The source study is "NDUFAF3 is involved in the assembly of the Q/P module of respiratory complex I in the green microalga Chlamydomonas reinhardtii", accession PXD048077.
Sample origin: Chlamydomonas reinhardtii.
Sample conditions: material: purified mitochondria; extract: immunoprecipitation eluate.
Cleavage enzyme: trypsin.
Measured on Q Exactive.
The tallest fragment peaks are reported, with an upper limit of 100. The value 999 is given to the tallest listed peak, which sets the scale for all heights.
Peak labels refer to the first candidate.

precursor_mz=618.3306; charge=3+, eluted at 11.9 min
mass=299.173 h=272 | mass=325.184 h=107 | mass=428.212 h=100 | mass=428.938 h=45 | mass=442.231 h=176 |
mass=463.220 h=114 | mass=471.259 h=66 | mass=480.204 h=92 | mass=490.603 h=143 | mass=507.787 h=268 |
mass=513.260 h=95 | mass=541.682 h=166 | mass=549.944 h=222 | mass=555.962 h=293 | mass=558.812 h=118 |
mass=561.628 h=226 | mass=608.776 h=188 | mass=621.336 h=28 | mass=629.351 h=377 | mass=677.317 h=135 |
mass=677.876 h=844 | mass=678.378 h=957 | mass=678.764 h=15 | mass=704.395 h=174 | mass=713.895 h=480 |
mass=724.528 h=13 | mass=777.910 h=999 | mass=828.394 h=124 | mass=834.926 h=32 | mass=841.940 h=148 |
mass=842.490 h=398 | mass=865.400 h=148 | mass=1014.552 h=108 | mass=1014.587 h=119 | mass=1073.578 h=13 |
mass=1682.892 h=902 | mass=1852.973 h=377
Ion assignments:
842.490 → y8
1014.552 → y10
507.787 → y10++
629.351 → y13++
677.876 → y14++
777.910 → y16++
1682.892 → y17
841.940 → y17++
561.628 → y17+++
299.173 → b3
428.212 → b4
471.259 → y4-H2O
704.395 → y15-H2O++
442.231 → int PAATT
678.378 → y14++ isotope
Proposed peptide: AVQEAPAATTAPAKGSQVR, 0.90
PTMs: none
Elemental formula: C78H133N25O27
Mass error: -5.6 ppm
Share of listed intensity explained: 66%
Backbone bonds with an ion: 7 of 18
Organism: Chlamydomonas reinhardtii
Cleavage: one end was not made by the enzyme